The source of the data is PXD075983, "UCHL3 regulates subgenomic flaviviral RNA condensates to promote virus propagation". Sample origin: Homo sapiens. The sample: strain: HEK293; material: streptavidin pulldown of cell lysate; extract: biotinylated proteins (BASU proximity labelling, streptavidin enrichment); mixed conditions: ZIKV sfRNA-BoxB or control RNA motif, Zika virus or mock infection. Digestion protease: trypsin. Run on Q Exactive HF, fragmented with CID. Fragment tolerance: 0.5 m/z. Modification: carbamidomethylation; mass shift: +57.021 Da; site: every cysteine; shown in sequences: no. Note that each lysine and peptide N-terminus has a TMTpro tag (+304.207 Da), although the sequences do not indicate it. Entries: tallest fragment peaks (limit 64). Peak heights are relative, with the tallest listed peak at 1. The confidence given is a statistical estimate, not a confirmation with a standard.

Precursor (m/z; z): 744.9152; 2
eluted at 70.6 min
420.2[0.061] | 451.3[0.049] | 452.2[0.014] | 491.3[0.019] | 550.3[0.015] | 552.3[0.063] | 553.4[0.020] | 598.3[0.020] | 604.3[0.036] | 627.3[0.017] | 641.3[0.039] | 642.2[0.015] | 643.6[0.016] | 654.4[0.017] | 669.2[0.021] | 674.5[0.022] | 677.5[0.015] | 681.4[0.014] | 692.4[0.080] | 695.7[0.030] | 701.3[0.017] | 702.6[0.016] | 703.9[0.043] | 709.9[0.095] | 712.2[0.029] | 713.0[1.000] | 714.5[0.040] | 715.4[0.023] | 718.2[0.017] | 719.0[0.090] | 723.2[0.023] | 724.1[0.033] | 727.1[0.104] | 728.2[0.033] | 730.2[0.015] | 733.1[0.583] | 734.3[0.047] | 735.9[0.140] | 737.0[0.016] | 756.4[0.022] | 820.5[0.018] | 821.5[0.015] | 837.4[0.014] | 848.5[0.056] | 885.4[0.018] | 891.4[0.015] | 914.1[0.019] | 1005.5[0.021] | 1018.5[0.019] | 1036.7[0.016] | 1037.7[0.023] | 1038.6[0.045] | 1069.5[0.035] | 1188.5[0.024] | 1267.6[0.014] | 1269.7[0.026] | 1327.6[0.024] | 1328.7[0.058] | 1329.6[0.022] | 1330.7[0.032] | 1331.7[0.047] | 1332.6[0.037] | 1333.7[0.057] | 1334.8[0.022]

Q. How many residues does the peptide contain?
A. It contains 8 residues.

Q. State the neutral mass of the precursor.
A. In daltons, 1487.816, from (m/z − 1.00728) × 2.

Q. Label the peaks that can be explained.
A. p-H2O++ (735.9), b1 (420.2), y1 (451.3), b7 (1038.6), b3 (604.3), y7 (1069.5), y4 (756.4), y2 (598.3), y1 isotope (452.2)

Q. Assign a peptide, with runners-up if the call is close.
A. DALESAM(ox)K
Posterior probability: 0.99

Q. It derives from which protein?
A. Protein transport protein Sec16A (SEC16A, O15027), residues 1632 to 1639.

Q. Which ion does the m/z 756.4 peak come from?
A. m/z 756.4 is due to y4, that is, the last 4 residues (SAMK), charge 1+.

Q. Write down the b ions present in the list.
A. b1, b3 and b7.

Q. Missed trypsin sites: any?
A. Zero missed sites.